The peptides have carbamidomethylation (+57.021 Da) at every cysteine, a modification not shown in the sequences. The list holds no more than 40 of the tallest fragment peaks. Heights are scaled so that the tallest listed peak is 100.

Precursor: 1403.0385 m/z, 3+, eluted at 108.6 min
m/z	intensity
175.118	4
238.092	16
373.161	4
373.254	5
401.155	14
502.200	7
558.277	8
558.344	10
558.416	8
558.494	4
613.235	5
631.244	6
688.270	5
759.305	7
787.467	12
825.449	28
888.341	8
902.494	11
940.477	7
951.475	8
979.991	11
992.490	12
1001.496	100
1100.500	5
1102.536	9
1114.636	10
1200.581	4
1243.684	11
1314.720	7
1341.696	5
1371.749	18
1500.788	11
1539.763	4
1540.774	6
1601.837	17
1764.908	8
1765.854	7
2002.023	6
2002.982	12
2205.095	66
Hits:
1. [Acetyl]-IFRPDNFVFGQSGAGNNWAKGHYTEGAELVDSVLDVVR	90%
Mods: acetylation on the N-terminus; Calculated monoisotopic mass: 4206.0559 Da; Mass error: +9.0 ppm; Intensity explained: 26%; Precursor neutral mass: 4206.094 Da; Order taken from the database: I1-K20, L29-V30, S32-D35
What each peak is:
175.118 y1
373.254 y3
787.467 y7
902.494 y8
951.475 y17(2+)
979.991 y18(2+)
1114.636 y10
1243.684 y11
1314.720 y12
1371.749 y13
1500.788 y14
1601.837 y15
1764.908 y16

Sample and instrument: The sample was taken from Homo sapiens. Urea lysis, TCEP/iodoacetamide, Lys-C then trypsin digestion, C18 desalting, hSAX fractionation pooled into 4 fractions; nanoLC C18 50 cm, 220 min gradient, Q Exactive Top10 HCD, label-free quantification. The sample: strain: NB4; material: cells; medium: RPMI-1640; method: label-free nanoLC-MS/MS, Q Exactive, Top10 HCD. The spectra were recorded with HCD fragmentation.